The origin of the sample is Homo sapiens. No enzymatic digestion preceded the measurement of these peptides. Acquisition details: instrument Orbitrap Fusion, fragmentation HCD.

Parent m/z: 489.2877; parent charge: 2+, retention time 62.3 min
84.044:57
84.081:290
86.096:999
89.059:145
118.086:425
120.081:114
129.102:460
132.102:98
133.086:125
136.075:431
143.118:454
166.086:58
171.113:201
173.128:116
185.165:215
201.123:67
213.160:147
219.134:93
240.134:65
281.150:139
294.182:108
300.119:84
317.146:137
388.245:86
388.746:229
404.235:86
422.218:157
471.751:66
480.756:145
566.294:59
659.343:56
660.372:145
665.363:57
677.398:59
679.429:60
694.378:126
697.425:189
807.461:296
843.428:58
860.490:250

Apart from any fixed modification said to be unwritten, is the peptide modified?
No.

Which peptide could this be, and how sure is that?
- GLLEKGVYV: secure, 98%

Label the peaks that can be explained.
84.04 -> immonium E-H2O; 84.08 -> immonium K-NH3; 86.10 -> immonium L/I; 118.09 -> y1+; 136.08 -> immonium Y; 143.12 -> a2+; 171.11 -> b2+; 281.15 -> y2+; 404.24 -> y7++; 694.38 -> y6+; 697.43 -> b7+; 807.46 -> y7+; 860.49 -> b8+

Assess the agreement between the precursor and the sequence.
Since the calculated m/z is 489.2869, the error works out to +1.5 ppm.

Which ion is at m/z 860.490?
Assignment for m/z 860.490: b8+, i.e. the first 8 residues (GLLEKGVY), charge 1+.